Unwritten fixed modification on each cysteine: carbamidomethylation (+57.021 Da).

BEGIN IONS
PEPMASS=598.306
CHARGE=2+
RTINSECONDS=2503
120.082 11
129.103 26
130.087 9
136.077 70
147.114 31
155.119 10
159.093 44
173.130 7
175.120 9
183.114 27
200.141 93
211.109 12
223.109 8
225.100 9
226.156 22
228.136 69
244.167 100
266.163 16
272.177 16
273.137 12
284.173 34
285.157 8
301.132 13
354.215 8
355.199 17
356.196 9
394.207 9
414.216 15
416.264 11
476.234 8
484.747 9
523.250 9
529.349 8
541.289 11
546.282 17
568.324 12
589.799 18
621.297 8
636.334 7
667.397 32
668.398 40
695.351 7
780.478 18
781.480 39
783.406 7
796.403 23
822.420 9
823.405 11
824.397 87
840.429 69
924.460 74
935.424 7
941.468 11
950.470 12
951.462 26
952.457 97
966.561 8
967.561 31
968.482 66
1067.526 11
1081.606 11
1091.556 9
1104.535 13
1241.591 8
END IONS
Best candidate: NLQGFLEQPK and a sodium ion in place of a proton (+21.982 Da), position not fixed by the fragments (high, 90%)
Peaks accounted for: 244.167 [y2], 952.457 [b8], 200.141 [a2], 824.397 [b7], 924.460 [a8], 840.429 [y7], 228.136 [b2], 968.482 [y8], 147.114 [y1], 951.462 [y8-NH3], 129.103 [y1-H2O], 796.403 [a7], 226.156 [y2-H2O], 589.799 [p-NH3 2+], 355.199 [y3-NH3], 950.470 [y8-H2O], 211.109 [b2-NH3], 823.405 [y7-NH3], 541.289 [y9 2+], 120.082 [imm F], 356.196 [b3], 484.747 [y8 2+], 822.420 [y7-H2O], 523.250 [y4], 130.087 [y1-NH3], 354.215 [y3-H2O], 476.234 [y8-NH3 2+], 935.424 [b8-NH3], 636.334 [y5], 783.406 [y6]

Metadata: The peptides result from digestion with trypsin. Recorded with HCD fragmentation (instrument: Orbitrap Exploris 480).